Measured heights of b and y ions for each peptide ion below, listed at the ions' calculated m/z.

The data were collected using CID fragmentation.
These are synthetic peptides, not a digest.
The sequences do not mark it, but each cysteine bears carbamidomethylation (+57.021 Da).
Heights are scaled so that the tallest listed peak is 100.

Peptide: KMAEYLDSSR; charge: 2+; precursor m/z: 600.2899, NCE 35
175.119	2	y1
260.143	5	b2
262.151	1	y2
289.151	1	y5++
312.147	1	b5++
331.180	5	b3
349.183	44	y3
426.202	1	b7++
435.204	1	y7++
460.222	6	b4
464.210	15	y4
470.722	1	y8++
513.234	1	b9++
536.242	4	y9++
577.294	25	y5
623.286	5	b5
736.370	6	b6
740.357	47	y6
851.397	43	b7
869.400	28	y7
938.429	1	b8
940.437	100	y8
1025.461	2	b9
1071.478	84	y9

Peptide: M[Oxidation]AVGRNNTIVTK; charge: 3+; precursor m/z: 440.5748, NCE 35
147.113	2	y1
174.118	1	y3++
219.080	21	b2
248.160	4	y2
266.139	1	b5++
281.184	1	y5++
318.148	19	b3
323.160	1	b6++
338.205	1	y6++
347.229	17	y3
380.182	4	b7++
395.227	3	y7++
430.706	5	b8++
460.313	12	y4
473.277	4	y8++
487.248	3	b9++
501.788	87	y9++
531.271	2	b5
551.322	100	y10++
561.361	5	y5
586.841	53	y11++
587.306	53	b11++
645.314	1	b6
675.404	1	y6
759.357	1	b7
789.446	1	y7
860.404	1	b8
973.488	1	b9

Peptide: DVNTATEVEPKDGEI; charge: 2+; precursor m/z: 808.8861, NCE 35
261.145	1	y2
329.146	1	b3
430.193	3	b4
433.193	1	y4
501.230	6	b5
561.288	4	y5
594.293	1	y11++
602.278	5	b6
644.817	1	y12++
650.307	2	b12++
658.341	100	y6
701.838	7	y13++
731.321	9	b7
743.339	63	b14++
751.373	2	y14++
787.383	45	y7
830.389	19	b8
886.452	21	y8
959.432	50	b9
1015.494	9	y9
1056.484	2	b10
1116.542	29	y10
1184.579	1	b11
1187.579	5	y11
1288.627	3	y12
1299.606	2	b12
1356.628	3	b13
1402.670	1	y13
1485.670	3	b14

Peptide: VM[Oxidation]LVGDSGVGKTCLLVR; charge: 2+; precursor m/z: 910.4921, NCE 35
274.187	2	y2
360.195	16	b3
387.271	4	y3
459.264	8	b4
473.779	2	y8++
500.355	3	y4
516.285	4	b5
523.313	1	y9++
530.279	1	b11++
551.824	7	y10++
595.340	17	y11++
631.312	14	b6
652.853	3	y12++
660.386	18	y5
681.364	13	y13++
717.360	1	b14++
718.344	4	b7
730.898	23	y14++
761.434	41	y6
775.365	5	b8
787.440	59	y15++
823.436	5	b16++
860.958	13	y16++
874.434	34	b9
889.529	43	y7
931.455	2	b10
946.550	77	y8
1045.619	14	y9
1059.550	6	b11
1102.640	34	y10
1160.598	9	b12
1189.672	100	y11
1304.699	19	y12
1320.629	3	b13
1361.721	76	y13
1433.713	3	b14
1460.789	19	y14
1546.797	4	b15
1573.873	12	y15
1645.865	11	b16

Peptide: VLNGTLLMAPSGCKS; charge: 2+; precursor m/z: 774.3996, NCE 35
234.145	2	y2
327.203	2	b3
384.224	2	b4
394.175	2	y3
419.183	1	y8++
451.197	5	y4
485.272	4	b5
532.267	3	y10++
538.229	4	y5
598.356	12	b6
611.302	6	y12++
635.282	100	y6
668.323	20	y13++
706.319	83	y7
711.440	17	b7
721.878	21	b14++
724.865	10	y14++
837.359	57	y8
842.480	23	b8
913.518	35	b9
950.443	45	y9
1010.570	2	b10
1063.527	19	y10
1097.602	3	b11
1154.624	2	b12
1164.575	4	y11
1221.597	10	y12
1314.654	9	b13
1335.640	7	y13
1442.749	1	b14
1448.724	1	y14

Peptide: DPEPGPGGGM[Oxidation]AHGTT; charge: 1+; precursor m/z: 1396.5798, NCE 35
486.231	1	y5
633.266	1	y6
690.288	1	y7
747.309	1	y8
764.321	1	b9
804.331	1	y9
901.383	3	y10
911.356	1	b10
958.405	3	y11
982.393	1	b11
1055.458	42	y12
1119.452	4	b12
1176.474	1	b13
1184.500	9	y13
1277.521	4	b14
1281.553	100	y14

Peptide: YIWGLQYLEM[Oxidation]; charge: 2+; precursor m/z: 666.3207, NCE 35
277.155	19	b2
295.096	19	y2
408.180	24	y3
463.234	16	b3
520.255	15	b4
571.243	95	y4
633.340	100	b5
699.302	72	y5
761.398	96	b6
812.386	6	y6
869.407	30	y7
924.461	36	b7
1037.546	66	b8
1055.487	11	y8
1166.588	43	b9
1168.571	2	y9

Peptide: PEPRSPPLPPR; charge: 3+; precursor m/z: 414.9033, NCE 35
175.119	2	y1
185.116	3	y3++
227.103	18	b2
240.632	1	b4++
272.172	2	y2
284.148	3	b5++
290.184	1	y5++
324.155	2	b3
332.674	6	b6++
338.711	4	y6++
369.224	25	y3
381.201	12	b7++
382.227	2	y7++
437.743	8	b8++
460.277	2	y8++
480.257	1	b4
482.309	3	y4
486.269	1	b9++
508.804	100	y9++
567.289	2	b5
573.325	9	y10++
579.361	5	y5
664.341	1	b6
676.414	2	y6
763.446	1	y7
874.478	1	b8

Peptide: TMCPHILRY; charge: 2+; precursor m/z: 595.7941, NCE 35
182.081	4	y1
233.095	5	b2
314.123	1	b5++
338.182	23	y2
351.208	47	y5++
393.126	18	b3
399.735	7	y6++
427.207	1	b7++
451.266	25	y3
479.750	45	y7++
490.179	2	b4
505.257	25	b8++
545.270	8	y8++
564.350	33	y4
627.238	9	b5
701.409	12	y5
740.322	11	b6
798.462	100	y6
853.406	6	b7
958.493	25	y7
1009.507	3	b8
1089.533	1	y8

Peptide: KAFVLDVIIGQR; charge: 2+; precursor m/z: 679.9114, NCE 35
200.139	2	b2
303.178	2	y2
343.221	2	y6++
347.208	6	b3
360.199	22	y3
387.231	1	b7++
446.276	22	b4
457.277	1	y8++
473.283	28	y4
500.315	1	b9++
506.811	1	y9++
559.360	26	b5
580.345	1	y10++
586.367	38	y5
674.387	2	b6
685.436	37	y6
773.456	14	b7
800.462	80	y7
886.540	17	b8
913.547	100	y8
999.624	18	b9
1012.615	36	y9
1056.645	2	b10
1159.683	42	y10
1184.704	5	b11
1230.720	34	y11

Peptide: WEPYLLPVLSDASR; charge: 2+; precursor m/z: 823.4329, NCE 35
262.151	1	y2
316.129	6	b2
333.188	1	y3
374.203	12	y7++
413.182	1	b3
422.730	1	y8++
448.215	1	y4
479.272	1	y9++
535.247	4	y5
576.245	2	b4
617.346	1	y11++
648.331	3	y6
689.329	13	b5
747.400	1	y7
802.413	39	b6
844.452	100	y8
899.466	1	b7
957.536	31	y9
998.535	2	b8
1070.620	12	y10
1111.619	2	b9
1198.651	1	b10
1233.684	3	y11
1313.678	1	b11
1330.737	28	y12
1384.715	1	b12
1459.779	1	y13
1471.747	1	b13